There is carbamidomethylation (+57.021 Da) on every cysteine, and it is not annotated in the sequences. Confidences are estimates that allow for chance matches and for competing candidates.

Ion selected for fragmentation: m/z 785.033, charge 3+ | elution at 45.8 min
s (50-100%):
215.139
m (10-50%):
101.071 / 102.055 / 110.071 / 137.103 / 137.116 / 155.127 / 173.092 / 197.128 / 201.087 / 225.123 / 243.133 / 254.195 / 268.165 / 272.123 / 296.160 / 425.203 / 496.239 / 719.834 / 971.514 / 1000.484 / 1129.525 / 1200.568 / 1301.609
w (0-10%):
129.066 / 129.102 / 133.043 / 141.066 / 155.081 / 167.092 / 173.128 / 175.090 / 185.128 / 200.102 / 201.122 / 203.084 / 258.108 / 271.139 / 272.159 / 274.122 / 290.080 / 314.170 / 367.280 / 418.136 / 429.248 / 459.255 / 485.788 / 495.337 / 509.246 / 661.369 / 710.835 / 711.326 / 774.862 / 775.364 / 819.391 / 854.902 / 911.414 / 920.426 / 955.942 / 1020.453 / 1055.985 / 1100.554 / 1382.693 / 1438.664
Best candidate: ELAEAMAAQHTAESECEQLVK(+8)
Certainty: 0.99
Modifications: a heavy SILAC label on K21
Elemental formula: C90[13C]6H157N25[15N]2O37S2
Share of listed intensity explained: 78%
Bond coverage: 15 of 20
Protein match: Nuclear mitotic apparatus protein 1 (NUMA1, Q14980)
Organism: Homo sapiens
Observed mass: 2352.077 Da
Order not shown by the fragments: E1-L2, A8-Q9, S14-E17
Peaks accounted for:
  101.071 immonium Q
  102.055 a1
  110.071 immonium H
  133.043 immonium C(cam)
  137.116 y1-H2O
  155.081 internal-TA-H2O
  155.127 y1
  173.092 internal-TA
  175.090 internal-AM-CO
  185.128 internal-LA
  200.102 internal-AQ
  201.087 internal-AE
  203.084 internal-AM
  215.139 a2
  225.123 b2-H2O
  243.133 b2
  254.195 y2
  258.108 internal-EQ
  271.139 internal-AAQ
  272.123 internal-AEA
  274.122 internal-AMA
  290.080 internal-EC
  296.160 b3-H2O
  314.170 b3
  367.280 y3
  418.136 internal-CEQ
  425.203 b4-H2O
  495.337 y4
  496.239 b5-H2O
  710.835 y12-H2O 2+
  711.326 y12-NH3 2+
  719.834 y12 2+
  774.862 y13-H2O 2+
  819.391 y14 2+
  854.902 y15 2+
  911.414 y16-H2O 2+
  920.426 y16 2+
  955.942 y17 2+
  1000.484 y8
  1055.985 y19 2+
  1129.525 y9
  1200.568 y10
  1301.609 y11
  1438.664 y12

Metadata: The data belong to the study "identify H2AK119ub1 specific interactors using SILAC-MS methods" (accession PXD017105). The sample derives from Homo sapiens. Experimental condition: strain: HEK293T; material: nuclear extract pull-down; extract: mononucleosome pull-down, in-gel digest; bait: H2AK119ub1 mononucleosome and unmodified H2A mononucleosome mixed. Digestion: trypsin. The measurements used Q Exactive as the mass spectrometer and HCD for fragmentation.